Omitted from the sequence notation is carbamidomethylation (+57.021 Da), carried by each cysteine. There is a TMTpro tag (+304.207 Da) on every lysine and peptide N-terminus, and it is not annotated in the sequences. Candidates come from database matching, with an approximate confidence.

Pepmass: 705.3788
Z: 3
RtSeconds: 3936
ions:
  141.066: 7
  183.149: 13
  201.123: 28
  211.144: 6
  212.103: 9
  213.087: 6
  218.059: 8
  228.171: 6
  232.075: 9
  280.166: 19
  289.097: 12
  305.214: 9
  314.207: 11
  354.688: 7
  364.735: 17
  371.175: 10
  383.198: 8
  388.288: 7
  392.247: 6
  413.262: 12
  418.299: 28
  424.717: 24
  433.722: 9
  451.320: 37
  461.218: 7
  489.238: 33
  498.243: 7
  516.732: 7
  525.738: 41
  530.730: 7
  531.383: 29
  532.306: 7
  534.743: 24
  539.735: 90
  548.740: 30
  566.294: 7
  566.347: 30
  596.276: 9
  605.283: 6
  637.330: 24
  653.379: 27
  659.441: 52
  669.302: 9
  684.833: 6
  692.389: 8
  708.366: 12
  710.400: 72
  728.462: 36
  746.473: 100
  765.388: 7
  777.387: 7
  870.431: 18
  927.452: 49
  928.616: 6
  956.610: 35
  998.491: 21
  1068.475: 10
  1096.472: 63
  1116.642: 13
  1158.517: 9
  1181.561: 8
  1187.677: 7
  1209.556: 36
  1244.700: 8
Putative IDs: {"LLQSPLCAGCGSDK": 0.99}
Theoretical neutral mass: 2113.1157 Da | Precursor mass error: -0.5 ppm | Explained intensity: 51% | Bond coverage: 12 of 13 | Protein match: Anaphase-promoting complex subunit 2 (Anapc2, Q8BZQ7) | Residues: 230-243
Peak identities:
451.320 y1+ +K
566.347 y2+ +D
653.379 y3+ +S
710.400 y4+ +G
870.431 y5+ +C
927.452 y6+ +G
998.491 y7+ +A
1158.517 y8+ +C
684.833 y10++ +PL
418.299 b1+ +L
531.383 b2+ +L
659.441 b3+ +Q
746.473 b4+ +S
956.610 b6+ +PL
1116.642 b7+ +C
1187.677 b8+ +A
1244.700 b9+ +G
692.389 y4-H2O+
728.462 b4-H2O+
928.616 a6+
183.149 int(PL-CO)
211.144 int(PL)
218.059 int(GC)
232.075 int(CA)
289.097 int(CAG)
371.175 int(PLC)
305.214 cleaved tag

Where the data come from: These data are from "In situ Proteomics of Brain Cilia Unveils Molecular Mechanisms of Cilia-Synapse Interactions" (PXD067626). Taxonomy: Mus musculus. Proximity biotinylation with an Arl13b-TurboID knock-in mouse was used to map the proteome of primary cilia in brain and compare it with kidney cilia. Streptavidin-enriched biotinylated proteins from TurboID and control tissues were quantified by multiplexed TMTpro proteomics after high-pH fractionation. Sample conditions: extract: streptavidin-enriched biotinylated proteins; fraction: fraction 8. Protease: trypsin. Tandem mass spectra were obtained by HCD.